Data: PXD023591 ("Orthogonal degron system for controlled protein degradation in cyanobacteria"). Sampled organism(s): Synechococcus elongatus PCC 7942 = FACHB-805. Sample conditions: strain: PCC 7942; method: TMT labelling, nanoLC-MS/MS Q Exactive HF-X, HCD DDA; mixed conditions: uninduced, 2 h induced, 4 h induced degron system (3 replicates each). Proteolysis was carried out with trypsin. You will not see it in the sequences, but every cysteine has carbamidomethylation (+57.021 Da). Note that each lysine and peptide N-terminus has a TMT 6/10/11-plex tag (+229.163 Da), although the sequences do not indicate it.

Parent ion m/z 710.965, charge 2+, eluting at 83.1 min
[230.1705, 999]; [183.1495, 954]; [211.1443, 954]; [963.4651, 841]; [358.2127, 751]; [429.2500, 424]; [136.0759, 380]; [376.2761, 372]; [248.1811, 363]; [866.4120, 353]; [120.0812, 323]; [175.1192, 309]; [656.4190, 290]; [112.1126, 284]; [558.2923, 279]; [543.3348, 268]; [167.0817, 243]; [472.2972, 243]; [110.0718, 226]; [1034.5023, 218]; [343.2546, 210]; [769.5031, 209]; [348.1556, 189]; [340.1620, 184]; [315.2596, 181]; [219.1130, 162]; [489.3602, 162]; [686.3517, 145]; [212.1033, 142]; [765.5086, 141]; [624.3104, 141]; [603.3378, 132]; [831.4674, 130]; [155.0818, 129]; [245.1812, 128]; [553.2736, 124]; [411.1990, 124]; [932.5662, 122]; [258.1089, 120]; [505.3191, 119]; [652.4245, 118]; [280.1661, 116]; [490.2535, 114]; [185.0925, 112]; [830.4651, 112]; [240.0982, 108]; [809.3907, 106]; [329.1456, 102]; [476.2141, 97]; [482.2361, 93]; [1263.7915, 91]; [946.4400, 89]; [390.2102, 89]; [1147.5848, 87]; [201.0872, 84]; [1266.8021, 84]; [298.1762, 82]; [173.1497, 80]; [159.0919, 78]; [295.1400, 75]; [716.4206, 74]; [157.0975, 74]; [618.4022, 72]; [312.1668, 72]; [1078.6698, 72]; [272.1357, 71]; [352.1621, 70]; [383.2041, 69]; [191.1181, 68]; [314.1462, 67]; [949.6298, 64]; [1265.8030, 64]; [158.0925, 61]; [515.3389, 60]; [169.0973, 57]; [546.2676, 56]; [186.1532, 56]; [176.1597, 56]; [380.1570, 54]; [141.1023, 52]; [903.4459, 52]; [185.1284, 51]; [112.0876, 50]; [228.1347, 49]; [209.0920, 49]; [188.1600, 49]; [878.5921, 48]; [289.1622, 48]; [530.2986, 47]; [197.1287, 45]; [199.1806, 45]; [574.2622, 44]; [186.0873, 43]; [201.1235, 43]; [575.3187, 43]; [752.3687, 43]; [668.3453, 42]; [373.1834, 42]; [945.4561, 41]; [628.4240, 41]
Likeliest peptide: IEAILYLK 0.99
Mods: only the fixed ones | Formula: C63[13C]8H119N11[15N]2O16 | Calculated mass: 1419.9107 Da | Explained intensity: 25% | Protein's organism: Synechococcus elongatus | Precursor neutral mass: 1419.915 Da
Labelled peaks: immonium Y = 136.08; intact tag = 230.17; a1 = 315.26; b1 = 343.25; y1 = 376.28; b2 = 472.30; y2 = 489.36; a3 = 515.34; b3 = 543.33; a4 = 628.42; y3 = 652.42; b4 = 656.42; y4 = 765.51; b5 = 769.50; y5 = 878.59; b6 = 932.57; y6 = 949.63; y7 = 1078.67